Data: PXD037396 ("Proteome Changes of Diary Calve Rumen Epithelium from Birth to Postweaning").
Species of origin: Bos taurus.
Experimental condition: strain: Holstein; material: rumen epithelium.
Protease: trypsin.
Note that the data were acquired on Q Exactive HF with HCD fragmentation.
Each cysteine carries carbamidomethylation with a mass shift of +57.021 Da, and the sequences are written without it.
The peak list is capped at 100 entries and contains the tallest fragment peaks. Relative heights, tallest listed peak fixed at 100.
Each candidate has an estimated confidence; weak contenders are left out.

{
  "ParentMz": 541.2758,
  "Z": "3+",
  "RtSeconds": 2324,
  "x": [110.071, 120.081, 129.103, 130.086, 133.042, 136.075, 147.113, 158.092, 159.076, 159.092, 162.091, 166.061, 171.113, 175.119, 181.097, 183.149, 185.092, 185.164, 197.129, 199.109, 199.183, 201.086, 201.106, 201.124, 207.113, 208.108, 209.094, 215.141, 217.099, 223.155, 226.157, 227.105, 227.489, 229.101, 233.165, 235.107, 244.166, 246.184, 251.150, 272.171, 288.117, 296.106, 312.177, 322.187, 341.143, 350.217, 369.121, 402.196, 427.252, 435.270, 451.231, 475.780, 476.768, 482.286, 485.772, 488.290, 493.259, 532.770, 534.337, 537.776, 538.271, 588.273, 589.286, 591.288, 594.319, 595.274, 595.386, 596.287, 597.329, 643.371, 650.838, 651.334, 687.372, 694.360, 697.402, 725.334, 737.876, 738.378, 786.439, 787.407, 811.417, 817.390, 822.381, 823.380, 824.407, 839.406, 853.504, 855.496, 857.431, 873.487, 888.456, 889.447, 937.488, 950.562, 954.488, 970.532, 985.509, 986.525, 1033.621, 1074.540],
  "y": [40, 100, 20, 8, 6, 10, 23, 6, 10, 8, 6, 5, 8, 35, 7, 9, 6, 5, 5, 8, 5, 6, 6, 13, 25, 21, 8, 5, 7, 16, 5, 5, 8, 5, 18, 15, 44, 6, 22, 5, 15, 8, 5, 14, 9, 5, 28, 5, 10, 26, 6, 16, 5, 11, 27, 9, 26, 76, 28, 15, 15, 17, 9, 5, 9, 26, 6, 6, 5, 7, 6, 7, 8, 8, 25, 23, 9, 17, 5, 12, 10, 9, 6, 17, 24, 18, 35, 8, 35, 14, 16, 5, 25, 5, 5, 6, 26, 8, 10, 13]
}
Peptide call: FSAELHLVHWN(-17.03)SAK 65%
Explained peaks: [(110.071, "H immonium"), (120.081, "F immonium"), (129.103, "y1-18"), (130.086, "y1-17"), (147.113, "y1"), (159.092, "W immonium"), (201.124, "y2-17"), (207.113, "a2"), (217.099, "b2-18"), (235.107, "b2"), (288.117, "int(SAE)"), (350.217, "int(HLV)"), (402.196, "y4"), (451.231, "int(AELH)"), (537.776, "y9^2"), (588.273, "y5"), (594.319, "y10^2"), (694.360, "y12^2"), (725.334, "y6"), (737.876, "y13^2"), (824.407, "y7"), (937.488, "y8"), (1074.540, "y9")]